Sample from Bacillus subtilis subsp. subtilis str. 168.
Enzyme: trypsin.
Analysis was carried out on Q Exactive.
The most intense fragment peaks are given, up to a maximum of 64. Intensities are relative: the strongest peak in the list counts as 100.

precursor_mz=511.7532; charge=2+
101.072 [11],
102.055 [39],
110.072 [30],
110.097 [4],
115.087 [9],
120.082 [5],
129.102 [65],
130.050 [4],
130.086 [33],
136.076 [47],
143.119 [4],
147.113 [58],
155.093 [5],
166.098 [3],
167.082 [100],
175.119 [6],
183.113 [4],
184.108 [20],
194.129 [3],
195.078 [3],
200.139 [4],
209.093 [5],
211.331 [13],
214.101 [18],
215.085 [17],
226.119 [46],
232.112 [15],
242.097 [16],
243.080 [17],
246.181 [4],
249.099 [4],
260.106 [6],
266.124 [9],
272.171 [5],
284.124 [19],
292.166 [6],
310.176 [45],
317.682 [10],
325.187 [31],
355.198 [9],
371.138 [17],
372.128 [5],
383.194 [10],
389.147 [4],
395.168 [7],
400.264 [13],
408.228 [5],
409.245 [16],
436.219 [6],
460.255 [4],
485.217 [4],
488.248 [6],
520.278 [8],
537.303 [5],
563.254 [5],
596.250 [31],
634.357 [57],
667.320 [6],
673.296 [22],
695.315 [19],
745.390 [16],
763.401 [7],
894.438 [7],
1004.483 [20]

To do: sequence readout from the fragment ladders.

Precursor record: m/z 511.7532 | charge 2+ | neutral mass 1021.492 Da.

y ladder, starting at 19.018 for water plus a proton, read from the C-terminus:
y1 147.113: +128.095 = K
y2 310.176: +163.063 = Y
y3 409.245: +99.069 = V
y4 537.303: +128.058 = Q
y5 634.357: +97.054 = P
y6 763.401: +129.044 = E
y7 894.438: +131.037 = M
Last y ion to whole peptide (MH+): 128.06 = Q

b ladder as read from the N-terminus, with a proton (1.007) as the base:
b2 260.106: +259.099 = a gap that fits C + R, or M + Q (order open)
b3 389.147: +129.041 = E

Answer: the peptide is QMEPQVYK, with calculated mass 1021.490 Da.

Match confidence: near certain
Identified fragments: [(101.07, "a1"), (102.06, "imm E"), (129.10, "y1-H2O"), (130.09, "y1-NH3"), (136.08, "imm Y"), (147.11, "y1"), (226.12, "PQ internal"), (232.11, "a2"), (242.10, "b2-H2O"), (243.08, "b2-NH3"), (260.11, "b2"), (292.17, "y2-H2O"), (310.18, "y2"), (317.68, "y5 2+"), (325.19, "PQV internal"), (371.14, "b3-H2O"), (389.15, "b3"), (409.25, "y3"), (488.25, "PQVY internal"), (520.28, "y4-NH3"), (537.30, "y4"), (596.25, "b5-H2O"), (634.36, "y5"), (695.32, "b6-H2O"), (745.39, "y6-H2O"), (763.40, "y6"), (894.44, "y7")]